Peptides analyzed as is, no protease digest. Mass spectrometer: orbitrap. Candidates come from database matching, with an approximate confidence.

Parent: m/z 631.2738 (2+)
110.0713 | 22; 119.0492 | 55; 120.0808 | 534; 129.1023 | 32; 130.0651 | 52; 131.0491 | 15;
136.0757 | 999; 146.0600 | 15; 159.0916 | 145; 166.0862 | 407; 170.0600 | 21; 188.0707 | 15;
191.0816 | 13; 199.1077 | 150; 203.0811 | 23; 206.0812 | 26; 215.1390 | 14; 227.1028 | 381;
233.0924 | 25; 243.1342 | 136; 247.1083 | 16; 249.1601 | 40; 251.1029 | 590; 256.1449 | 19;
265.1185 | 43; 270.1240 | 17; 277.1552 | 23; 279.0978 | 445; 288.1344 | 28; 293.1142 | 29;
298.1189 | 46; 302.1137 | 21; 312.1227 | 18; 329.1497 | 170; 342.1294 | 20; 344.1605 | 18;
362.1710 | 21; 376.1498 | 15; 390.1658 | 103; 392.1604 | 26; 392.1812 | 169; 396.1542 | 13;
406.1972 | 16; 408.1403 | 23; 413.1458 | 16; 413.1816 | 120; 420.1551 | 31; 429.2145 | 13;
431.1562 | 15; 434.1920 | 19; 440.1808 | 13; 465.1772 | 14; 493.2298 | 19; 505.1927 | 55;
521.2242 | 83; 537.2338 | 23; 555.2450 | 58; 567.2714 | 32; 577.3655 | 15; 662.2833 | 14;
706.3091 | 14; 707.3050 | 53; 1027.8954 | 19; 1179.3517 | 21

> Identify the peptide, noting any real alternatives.
DYLEWPEYF, firm, 99%

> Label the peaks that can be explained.
120.0808 -> imm. F, 136.0757 -> imm. Y, 159.0916 -> imm. W, 166.0862 -> y1, 199.1077 -> int(PE-CO), 215.1390 -> int(LE-CO), 227.1028 -> int(PE), 243.1342 -> int(LE), 249.1601 -> int(YL-CO), 251.1029 -> a2, 265.1185 -> int(EY-CO), 277.1552 -> int(YL), 279.0978 -> b2, 293.1142 -> int(EY), 329.1497 -> y2, 390.1658 -> int(PEY), 392.1812 -> b3, 406.1972 -> int(YLE), 413.1816 -> int(EWP), 429.2145 -> int(LEW), 440.1808 -> y3-H2O, 493.2298 -> a4, 521.2242 -> b4, 537.2338 -> y4-H2O, 555.2450 -> y4, 707.3050 -> b5

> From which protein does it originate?
Deoxycytidylate deaminase (DCTD, P32321), residues 11 to 19.